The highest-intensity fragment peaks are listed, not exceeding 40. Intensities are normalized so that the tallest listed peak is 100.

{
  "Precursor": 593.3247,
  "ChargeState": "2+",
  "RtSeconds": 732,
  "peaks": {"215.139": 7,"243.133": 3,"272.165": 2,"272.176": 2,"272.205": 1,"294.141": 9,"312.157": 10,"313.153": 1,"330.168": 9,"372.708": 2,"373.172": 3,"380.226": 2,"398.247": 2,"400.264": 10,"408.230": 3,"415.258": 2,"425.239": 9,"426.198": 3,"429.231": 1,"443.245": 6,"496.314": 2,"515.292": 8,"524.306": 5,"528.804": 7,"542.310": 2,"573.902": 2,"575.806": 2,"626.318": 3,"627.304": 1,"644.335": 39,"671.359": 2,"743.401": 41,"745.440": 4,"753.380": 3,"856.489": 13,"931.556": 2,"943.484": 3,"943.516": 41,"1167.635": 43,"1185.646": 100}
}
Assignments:
  272.176 y2 +PR
  400.264 y3 +K
  515.292 y4 +D
  644.335 y5 +E
  743.401 y6 +V
  856.489 y7 +L
  943.516 y8 +S
  528.804 y9(2+) +L
  243.133 b2 +EL
  330.168 b3 +S
  443.245 b4 +L
  542.310 b5 +V
  671.359 b6 +E
  626.318 y5-H2O
  627.304 y5-NH3
  312.157 b3-H2O
  425.239 b4-H2O
  524.306 b5-H2O
  215.139 a2
  1185.646 parent
  373.172 internal EDK
  429.231 internal SLVE
Interpretation: ELSLVEDKPR
Estimated probability: 0.99
Modified residues: none; Elemental formula: C51H88N14O18; Calculated mass: 1184.6401 Da; Mass error: -4.4 ppm; Explained intensity: 79%; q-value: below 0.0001; Protein: HlyD family efflux transporter periplasmic adaptor subunit (Amuc_0359, B2UMZ2); Protein positions: 177-186

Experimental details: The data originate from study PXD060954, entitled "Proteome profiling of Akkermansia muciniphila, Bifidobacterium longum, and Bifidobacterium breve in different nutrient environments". Sample from Akkermansia muciniphila ATCC BAA-835. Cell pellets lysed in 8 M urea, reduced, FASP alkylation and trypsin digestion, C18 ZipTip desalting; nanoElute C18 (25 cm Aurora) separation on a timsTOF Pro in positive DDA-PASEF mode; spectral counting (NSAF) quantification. Experimental condition: strain: ATCC BAA-835; treatment: monoculture; medium: BHI base medium; material: cell pellet; time: 24 h. Proteins were subjected to digestion with trypsin. Analysis was carried out on timsTOF Pro.